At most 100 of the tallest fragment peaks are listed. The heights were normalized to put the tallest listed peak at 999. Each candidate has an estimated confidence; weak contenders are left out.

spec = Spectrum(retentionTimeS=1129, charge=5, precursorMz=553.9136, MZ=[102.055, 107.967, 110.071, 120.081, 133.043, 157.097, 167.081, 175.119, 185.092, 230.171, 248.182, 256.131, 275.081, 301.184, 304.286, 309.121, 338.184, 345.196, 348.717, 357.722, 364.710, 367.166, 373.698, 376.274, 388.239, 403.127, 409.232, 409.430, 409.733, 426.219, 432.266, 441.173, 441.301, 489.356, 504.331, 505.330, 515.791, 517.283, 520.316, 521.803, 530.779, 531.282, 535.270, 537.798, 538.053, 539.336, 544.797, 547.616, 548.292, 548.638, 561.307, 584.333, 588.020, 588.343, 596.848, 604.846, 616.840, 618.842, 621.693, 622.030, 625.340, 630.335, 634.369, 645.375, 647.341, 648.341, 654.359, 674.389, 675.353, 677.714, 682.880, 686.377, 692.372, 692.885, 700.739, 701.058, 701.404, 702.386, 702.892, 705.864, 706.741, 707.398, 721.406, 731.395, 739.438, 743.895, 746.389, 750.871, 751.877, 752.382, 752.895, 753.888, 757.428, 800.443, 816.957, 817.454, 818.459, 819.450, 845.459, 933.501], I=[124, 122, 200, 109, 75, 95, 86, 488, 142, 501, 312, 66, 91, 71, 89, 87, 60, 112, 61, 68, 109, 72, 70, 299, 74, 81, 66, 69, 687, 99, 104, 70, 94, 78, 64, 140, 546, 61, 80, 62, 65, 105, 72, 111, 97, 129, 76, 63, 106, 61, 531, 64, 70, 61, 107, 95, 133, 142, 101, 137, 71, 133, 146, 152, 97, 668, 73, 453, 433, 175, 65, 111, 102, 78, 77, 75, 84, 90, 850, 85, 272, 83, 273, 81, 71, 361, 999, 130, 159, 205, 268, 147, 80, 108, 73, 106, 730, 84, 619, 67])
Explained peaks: 376.27 = y1+, 539.34 = y5++, 596.85 = y6++, 654.36 = y7++, 702.89 = y8++, 588.02 = y9+++, 621.69 = y10+++, 645.38 = y11+++, 674.39 = y12+++, 706.74 = y13+++, 432.27 = b2+, 561.31 = b3+, 648.34 = b4+, 702.39 = y4-H2O+, 588.34 = y6-NH3++, 630.34 = b4-H2O+, 721.41 = b10-NH3++, 256.13 = int(PSA), 102.06 = imm E, 230.17 = cleaved tag, 622.03 = y10+++ 13C
Best hit: [TMT6plex]-TTESPSATK[TMT6plex]PDDK[TMT6plex]EQSK[TMT6plex] [firm]
Modified residues: a TMT 6/10/11-plex tag on the N-terminus, a TMT 6/10/11-plex tag on K9, a TMT 6/10/11-plex tag on K13 and a TMT 6/10/11-plex tag on K17 | Calculated mass: 2764.5266 Da | Mass error: +1.8 ppm | Explained intensity: 30% | Backbone bonds with an ion: 12 of 16 | Protein match: Microtubule-associated protein 6 (Map6, Q63560) | Position in protein: 587-603 | Neutral mass: 2764.532 Da | Order not shown by the fragments: T1-T2, K13-S16

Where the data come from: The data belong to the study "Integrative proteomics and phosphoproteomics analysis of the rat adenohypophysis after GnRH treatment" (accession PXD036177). Derived from Rattus norvegicus. Recorded for this sample: material: adenohypophysis; multiplexed conditions: negative control and GnRH (gonadorelin) treated. The peptides come from proteins digested with trypsin. Note that the data were acquired on Q Exactive HF with HCD fragmentation.